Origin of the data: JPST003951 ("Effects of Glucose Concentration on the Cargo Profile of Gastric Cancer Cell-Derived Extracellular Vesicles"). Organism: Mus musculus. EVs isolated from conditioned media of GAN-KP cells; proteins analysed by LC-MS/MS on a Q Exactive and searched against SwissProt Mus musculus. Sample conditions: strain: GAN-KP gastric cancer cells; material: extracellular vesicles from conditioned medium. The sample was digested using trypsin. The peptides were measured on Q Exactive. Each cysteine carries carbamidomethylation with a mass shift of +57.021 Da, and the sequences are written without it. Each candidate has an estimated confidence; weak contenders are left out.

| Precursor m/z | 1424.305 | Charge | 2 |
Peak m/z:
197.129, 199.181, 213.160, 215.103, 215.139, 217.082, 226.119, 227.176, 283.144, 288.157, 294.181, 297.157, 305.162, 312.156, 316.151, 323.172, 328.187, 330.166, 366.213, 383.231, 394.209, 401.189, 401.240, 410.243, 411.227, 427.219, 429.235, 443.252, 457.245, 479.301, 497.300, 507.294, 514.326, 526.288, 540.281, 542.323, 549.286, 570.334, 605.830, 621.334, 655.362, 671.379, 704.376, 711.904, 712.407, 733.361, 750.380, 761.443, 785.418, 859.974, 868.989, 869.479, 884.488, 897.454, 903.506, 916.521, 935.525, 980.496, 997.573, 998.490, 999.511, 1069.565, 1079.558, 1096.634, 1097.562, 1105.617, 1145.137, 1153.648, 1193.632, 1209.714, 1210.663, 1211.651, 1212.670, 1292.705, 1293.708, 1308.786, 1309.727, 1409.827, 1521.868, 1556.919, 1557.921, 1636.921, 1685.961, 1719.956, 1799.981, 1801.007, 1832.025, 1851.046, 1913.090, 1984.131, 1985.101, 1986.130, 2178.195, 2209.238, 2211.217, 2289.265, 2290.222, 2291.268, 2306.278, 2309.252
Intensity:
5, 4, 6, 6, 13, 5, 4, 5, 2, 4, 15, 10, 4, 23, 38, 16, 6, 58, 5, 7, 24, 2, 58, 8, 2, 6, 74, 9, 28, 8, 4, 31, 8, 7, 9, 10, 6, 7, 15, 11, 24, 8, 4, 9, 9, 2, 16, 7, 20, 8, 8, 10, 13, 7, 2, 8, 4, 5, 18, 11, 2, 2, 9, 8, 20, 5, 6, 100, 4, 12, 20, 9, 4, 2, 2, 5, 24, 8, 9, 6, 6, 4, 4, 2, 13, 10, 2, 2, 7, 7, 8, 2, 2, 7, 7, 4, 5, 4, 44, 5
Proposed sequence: ITDVIPPQAINEFTVLVLVNTIYFK (near certain, 99%)
Modifications: none
Backbone bonds with an ion: 21 of 24
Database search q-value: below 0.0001
Protein's organism: Bos taurus
Observed mass: 2846.595 Da
Residues whose order the peaks leave open: I1-T2, P7-Q8, F24-K25
Fragment ions: 197.129 is b_2-H2O; 213.160 is int VI; 215.103 is int DV; 215.139 is b_2; 217.082 is int TD; 226.119 is int PQ; 294.181 is y_2; 297.157 is int PQA; 312.156 is b_3-H2O; 316.151 is int TDV; 323.172 is int PPQ; 328.187 is int DVI; 330.166 is b_3; 394.209 is int PPQA; 401.240 is a_4; 410.243 is int PQAI; 411.227 is b_4-H2O; 429.235 is b_4; 457.245 is y_3; 507.294 is int PPQAI; 514.326 is a_5; 542.323 is b_5; 570.334 is y_4; 621.334 is int PPQAIN; 671.379 is y_5; 785.418 is y_6; 884.488 is y_7; 935.525 is b_9; 997.573 is y_8; 1096.634 is y_9; 1145.137 is y_20-NH3++; 1153.648 is y_20++; 1209.714 is y_10; 1308.786 is y_11; 1409.827 is y_12; 1556.919 is y_13; 1557.921 is y_13 iso1; 1685.961 is y_14; 1799.981 is y_15; 1851.046 is b_17; 1913.090 is y_16; 1984.131 is y_17; 2209.238 is y_19; 2289.265 is y_20-NH3; 2306.278 is y_20